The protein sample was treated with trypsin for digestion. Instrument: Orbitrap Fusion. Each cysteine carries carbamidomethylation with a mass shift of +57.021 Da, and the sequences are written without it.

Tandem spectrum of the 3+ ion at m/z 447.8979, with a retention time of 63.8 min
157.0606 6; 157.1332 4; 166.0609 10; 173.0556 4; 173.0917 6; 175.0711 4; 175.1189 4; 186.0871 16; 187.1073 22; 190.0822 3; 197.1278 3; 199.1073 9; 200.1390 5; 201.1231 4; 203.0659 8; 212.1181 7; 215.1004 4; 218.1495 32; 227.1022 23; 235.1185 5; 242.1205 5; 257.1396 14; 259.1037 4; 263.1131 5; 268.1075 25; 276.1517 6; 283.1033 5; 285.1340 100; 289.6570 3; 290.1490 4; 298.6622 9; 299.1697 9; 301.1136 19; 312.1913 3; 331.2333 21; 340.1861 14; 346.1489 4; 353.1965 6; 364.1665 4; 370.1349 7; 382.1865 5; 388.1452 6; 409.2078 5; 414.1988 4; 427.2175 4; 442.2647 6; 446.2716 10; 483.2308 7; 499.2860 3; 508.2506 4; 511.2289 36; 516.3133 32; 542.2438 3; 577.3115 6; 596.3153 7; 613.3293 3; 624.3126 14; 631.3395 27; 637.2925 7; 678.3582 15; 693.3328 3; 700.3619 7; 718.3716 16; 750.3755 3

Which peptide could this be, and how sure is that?
FHPELSDGQIAK (99%)

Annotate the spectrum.
218.1495 = y2, 331.2333 = y3, 516.3133 = y5, 631.3395 = y6, 718.3716 = y7, 285.1340 = b2, 382.1865 = b3, 511.2289 = b4, 624.3126 = b5, 200.1390 = y2-H2O, 201.1231 = y2-NH3, 442.2647 = y4-NH3, 499.2860 = y5-NH3, 613.3293 = y6-H2O, 700.3619 = y7-H2O, 693.3328 = b6-H2O, 257.1396 = a2, 483.2308 = a4, 596.3153 = a5, 173.0556 = int(DG), 175.0711 = int(SD-CO), 186.0871 = int(GQ), 199.1073 = int(PE-CO), 203.0659 = int(SD), 227.1022 = int(PE), 235.1185 = int(HP), 299.1697 = int(GQI), 301.1136 = int(DGQ), 340.1861 = int(PEL), 388.1452 = int(SDGQ), 414.1988 = int(DGQI), 427.2175 = int(PELS), 542.2438 = int(PELSD)